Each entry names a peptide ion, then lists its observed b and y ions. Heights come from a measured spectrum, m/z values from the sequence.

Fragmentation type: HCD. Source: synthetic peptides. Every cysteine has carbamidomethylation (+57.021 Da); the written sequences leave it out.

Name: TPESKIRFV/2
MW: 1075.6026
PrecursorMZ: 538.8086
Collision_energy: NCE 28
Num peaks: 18
199.1077 15 b2
265.1547 3 y2
328.1503 10 b3
375.2371 5 y6²⁺
406.7349 5 b7²⁺
415.1823 5 b4
421.2558 8 y3
439.7584 12 y7²⁺
480.2691 9 b8²⁺
488.2847 100 y8²⁺
534.3398 17 y4
543.2773 5 b5
656.3614 2 b6
662.4348 12 y5
749.4669 42 y6
812.4625 2 b7
878.5094 32 y7
975.5622 5 y8

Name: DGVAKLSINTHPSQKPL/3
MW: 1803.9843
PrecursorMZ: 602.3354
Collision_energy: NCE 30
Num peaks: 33
132.1019 2 y1
173.0557 4 b2
229.1547 100 y2
272.1241 26 b3
335.2001 7 y6²⁺
343.1612 10 b4
357.2496 6 y3
403.7296 4 y7²⁺
454.2534 2 y8²⁺
471.2562 3 b5
500.2771 2 b10²⁺
511.2749 5 y9²⁺
567.8170 3 y10²⁺
568.8066 17 b11²⁺
572.3402 2 y5
584.3402 11 b6
611.3329 14 y11²⁺
660.8489 2 b13²⁺
667.8750 24 y12²⁺
669.3930 48 y6
671.3723 5 b7
724.8782 9 b14²⁺
731.9225 15 y13²⁺
767.4410 17 y14²⁺
784.4564 3 b8
788.9257 34 b15²⁺
806.4519 3 y7
898.4993 5 b9
907.4996 2 y8
999.5469 8 b10
1021.5425 3 y9
1136.6058 9 b11
1221.6586 2 y11

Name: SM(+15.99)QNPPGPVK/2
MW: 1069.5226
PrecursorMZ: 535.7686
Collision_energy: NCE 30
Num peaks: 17
147.1128 8 y1
235.0747 32 b2
246.1812 1 y2
297.6841 3 y6²⁺
343.2340 6 y3
363.1333 11 b3
400.2554 9 y4
418.7349 2 y8²⁺
477.1762 15 b4
492.2526 4 y9²⁺
497.3082 18 y5
574.2290 2 b5
594.3610 100 y6
708.4039 27 y7
728.3032 2 b7
836.4625 36 y8
924.4244 2 b9

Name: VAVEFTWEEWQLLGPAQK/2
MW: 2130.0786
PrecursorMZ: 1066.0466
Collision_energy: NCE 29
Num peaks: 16
147.1128 14 y1
171.1128 23 b2
270.1812 21 b3
275.1714 8 y2
399.2238 14 b4
443.2613 42 y4
500.2827 100 y5
613.3668 34 y6
647.3399 10 b6
726.4509 20 y7
854.5094 12 y8
1040.5887 28 y9
1169.6313 25 y10
1298.6740 25 y11
1484.7533 21 y12
1585.8009 17 y13

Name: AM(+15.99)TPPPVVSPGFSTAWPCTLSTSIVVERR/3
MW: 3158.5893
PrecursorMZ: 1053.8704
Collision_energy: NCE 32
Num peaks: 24
175.1190 49 y1
219.0798 100 b2
320.1275 53 b3
331.2201 36 y2
417.1802 7 b4
480.2853 28 y8²⁺
514.2330 6 b5
559.3311 7 y4
710.3542 5 b7
759.4089 45 y13²⁺
809.4226 6 b8
852.4485 9 y14²⁺
887.9670 10 y15²⁺
938.4909 7 y16²⁺
982.0069 13 y17²⁺
1084.0519 8 y19²⁺
1132.5782 78 y20²⁺
1176.0942 80 y21²⁺
1225.6284 37 y22²⁺
1275.1627 15 y23²⁺
1323.6891 84 y24²⁺
1372.2155 62 y25²⁺
1420.7418 32 y26²⁺
1420.7577 32 y12

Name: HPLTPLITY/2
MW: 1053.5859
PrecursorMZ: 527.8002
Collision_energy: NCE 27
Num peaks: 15
182.0812 50 y1
235.1190 10 b2
273.6554 3 b5²⁺
283.1288 100 y2
330.1974 6 b6²⁺
348.2030 2 b3
386.7394 5 b7²⁺
396.2129 2 y3
437.2633 20 b8²⁺
449.2507 10 b4
546.3035 1 b5
606.3497 1 y5
659.3875 41 b6
772.4716 61 b7
873.5193 15 b8